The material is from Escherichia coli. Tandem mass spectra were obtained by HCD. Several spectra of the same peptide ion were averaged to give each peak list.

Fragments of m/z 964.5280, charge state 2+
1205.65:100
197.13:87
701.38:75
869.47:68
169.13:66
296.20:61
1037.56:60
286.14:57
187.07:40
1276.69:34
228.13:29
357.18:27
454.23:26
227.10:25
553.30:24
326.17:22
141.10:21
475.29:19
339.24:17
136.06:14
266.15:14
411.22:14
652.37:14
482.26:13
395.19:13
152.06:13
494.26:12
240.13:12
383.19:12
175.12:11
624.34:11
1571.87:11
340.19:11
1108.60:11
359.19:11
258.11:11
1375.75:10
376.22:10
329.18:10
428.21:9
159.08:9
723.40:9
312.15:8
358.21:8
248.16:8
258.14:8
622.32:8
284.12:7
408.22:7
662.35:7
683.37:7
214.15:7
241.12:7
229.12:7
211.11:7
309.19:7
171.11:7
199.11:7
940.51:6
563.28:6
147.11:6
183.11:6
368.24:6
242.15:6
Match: GEVAPVVAPAPAPAPEVQTK (very strong, 99%)
Molecular formula: C87H142N22O27
Bond coverage: 16 of 19
Order taken from the database: G1-E2, P13-A14, P15-E16
Ion assignments:
147.11 y1+
159.08 a2+
169.13 int. PV-CO
171.11 int. VA
187.07 b2+
197.13 int. PV
199.11 int. PE-CO
211.11 int. EV-H2O
227.10 int. PE
228.13 int. VQ
229.12 int. EV
240.13 int. APA
248.16 y2+
258.14 a3+
266.15 int. PAP
286.14 b3+
296.20 int. PVV
326.17 int. PEV
329.18 a4+
357.18 b4+
358.21 y3-H2O+
359.19 y3-NH3+
376.22 y3+
395.19 int. PAPE
454.23 b5+
475.29 y4+
494.26 int. PAPEV
553.30 b6+
563.28 int. PAPAPE
622.32 int. PAPEVQ
652.37 b7+
683.37 y6-H2O+
701.38 y6+
723.40 b8+
869.47 y8+
940.51 y9+
1037.56 y10+
1108.60 y11+
1205.65 y12+
1276.69 y13+
1375.75 y14+
1571.87 y16+